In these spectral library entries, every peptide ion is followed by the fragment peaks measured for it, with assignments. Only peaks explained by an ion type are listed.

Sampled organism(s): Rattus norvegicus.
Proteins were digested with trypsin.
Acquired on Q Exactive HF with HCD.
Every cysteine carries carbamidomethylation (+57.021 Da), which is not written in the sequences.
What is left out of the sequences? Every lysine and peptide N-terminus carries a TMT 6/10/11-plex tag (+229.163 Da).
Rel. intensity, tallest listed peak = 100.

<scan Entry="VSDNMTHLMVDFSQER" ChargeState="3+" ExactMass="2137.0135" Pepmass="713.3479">
<Mz>104.0535 110.0717 175.1193 230.1708 251.1502 498.7412 507.7475 531.2984 564.2904 645.3430 666.3215 776.3860 781.3505 859.4153 877.4262 880.4156 1011.4576 1124.5443</Mz>
<rel_int>9 100 23 35 8 12 23 13 12 22 23 22 16 17 36 21 43 22</rel_int>
<annotation>"imm. M" "imm. H" "y1" "cleaved tag" "internal HL" "b7-18^2" "b7^2" "b3" "b8^2" "b4" "y5" "b5" "y6" "b6-18" "b6" "y7" "y8" "y9"</annotation>
</scan>
Certainty: almost certain, 99%